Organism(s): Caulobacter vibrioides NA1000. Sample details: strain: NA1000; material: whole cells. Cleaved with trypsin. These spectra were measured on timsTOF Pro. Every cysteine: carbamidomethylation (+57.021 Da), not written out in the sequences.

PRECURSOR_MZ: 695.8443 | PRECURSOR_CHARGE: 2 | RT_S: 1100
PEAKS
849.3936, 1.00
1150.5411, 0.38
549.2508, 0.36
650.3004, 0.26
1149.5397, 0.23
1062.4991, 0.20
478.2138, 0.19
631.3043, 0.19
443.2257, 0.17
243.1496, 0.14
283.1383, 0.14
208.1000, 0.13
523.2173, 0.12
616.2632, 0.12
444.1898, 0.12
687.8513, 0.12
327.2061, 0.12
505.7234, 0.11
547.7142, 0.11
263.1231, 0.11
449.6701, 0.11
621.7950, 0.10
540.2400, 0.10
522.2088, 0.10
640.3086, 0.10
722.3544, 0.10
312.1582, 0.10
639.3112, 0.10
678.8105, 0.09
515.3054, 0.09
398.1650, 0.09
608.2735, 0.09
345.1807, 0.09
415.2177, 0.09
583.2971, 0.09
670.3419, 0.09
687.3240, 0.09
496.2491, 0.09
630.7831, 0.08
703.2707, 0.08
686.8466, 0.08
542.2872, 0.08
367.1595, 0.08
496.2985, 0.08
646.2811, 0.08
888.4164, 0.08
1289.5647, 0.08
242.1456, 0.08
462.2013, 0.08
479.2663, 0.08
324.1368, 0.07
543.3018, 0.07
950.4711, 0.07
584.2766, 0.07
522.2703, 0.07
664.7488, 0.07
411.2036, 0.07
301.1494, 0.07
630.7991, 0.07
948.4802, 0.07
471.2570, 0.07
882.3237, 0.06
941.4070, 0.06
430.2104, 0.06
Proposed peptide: IQSNVGAATADTDK (0.99)
Modifications: none
Chemical formula: C56H95N17O24
Calculated mass: 1389.6736 Da
Precursor error: +0.3 ppm
Matched intensity: 44%
Cleavages seen: 9 of 13
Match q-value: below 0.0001
Residues whose order the peaks leave open: G6-A7, D11-K14
Matched peaks: 478.2138 [y4], 549.2508 [y5], 650.3004 [y6], 849.3936 [y9], 948.4802 [y10], 1062.4991 [y11], 1149.5397 [y12], 639.3112 [y13²⁺], 242.1456 [b2], 443.2257 [b4], 542.2872 [b5], 670.3419 [b7], 345.1807 [y3-H2O], 630.7831 [y13-NH3²⁺], 312.1582 [b3-NH3], 686.8466 [p-H2O²⁺], 687.3240 [p-NH3²⁺], 283.1383 [int SNV-H2O], 301.1494 [int SNV]